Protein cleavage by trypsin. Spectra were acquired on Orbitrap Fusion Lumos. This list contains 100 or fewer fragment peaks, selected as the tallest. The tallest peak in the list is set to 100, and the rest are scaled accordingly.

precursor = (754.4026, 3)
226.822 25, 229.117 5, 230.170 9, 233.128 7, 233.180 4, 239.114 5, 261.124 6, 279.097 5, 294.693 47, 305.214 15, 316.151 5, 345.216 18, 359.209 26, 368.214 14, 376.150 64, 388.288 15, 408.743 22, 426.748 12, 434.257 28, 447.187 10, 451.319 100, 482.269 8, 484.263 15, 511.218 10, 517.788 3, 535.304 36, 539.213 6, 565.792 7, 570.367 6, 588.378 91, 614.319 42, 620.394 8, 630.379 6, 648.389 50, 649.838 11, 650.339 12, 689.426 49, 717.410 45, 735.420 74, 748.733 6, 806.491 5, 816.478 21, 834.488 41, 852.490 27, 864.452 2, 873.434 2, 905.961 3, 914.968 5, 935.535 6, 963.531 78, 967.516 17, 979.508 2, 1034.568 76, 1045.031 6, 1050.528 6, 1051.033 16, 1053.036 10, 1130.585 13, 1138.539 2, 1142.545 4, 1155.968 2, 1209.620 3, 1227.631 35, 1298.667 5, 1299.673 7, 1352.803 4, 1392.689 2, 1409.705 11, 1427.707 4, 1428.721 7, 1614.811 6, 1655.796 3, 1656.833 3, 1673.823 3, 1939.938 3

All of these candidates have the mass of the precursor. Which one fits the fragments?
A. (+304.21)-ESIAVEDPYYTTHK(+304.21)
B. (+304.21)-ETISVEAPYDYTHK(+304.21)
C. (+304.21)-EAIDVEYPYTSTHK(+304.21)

Choice B, (+304.21)-ETISVEAPYDYTHK(+304.21).

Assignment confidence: near certain
Peak labels: 451.319 y1, 588.378 y2, 294.693 y2^2, 689.426 y3, 345.216 y3^2, 852.490 y4, 426.748 y4^2, 967.516 y5, 484.263 y5^2, 1130.585 y6, 565.792 y6^2, 1227.631 y7, 614.319 y7^2, 1298.667 y8, 649.838 y8^2, 1427.707 y9, 434.257 b1, 535.304 b2, 648.389 b3, 735.420 b4, 834.488 b5, 963.531 b6, 1034.568 b7, 1409.705 b10, 1673.823 b12, 570.367 y2-H2O, 1209.620 y7-H2O, 630.379 b3-H2O, 717.410 b4-H2O, 816.478 b5-H2O, 620.394 a3, 806.491 a5, 935.535 a6, 748.733 prec-NH3^3, 229.117 int(VE), 233.128 int(PY-CO), 239.114 int(TH), 261.124 int(PY), 279.097 int(YD), 316.151 int(SVE), 376.150 int(PYD), 447.187 int(APYD), 539.213 int(PYDY), 305.214 intact tag, 650.339 y8^2 isotope, 1299.673 y8 isotope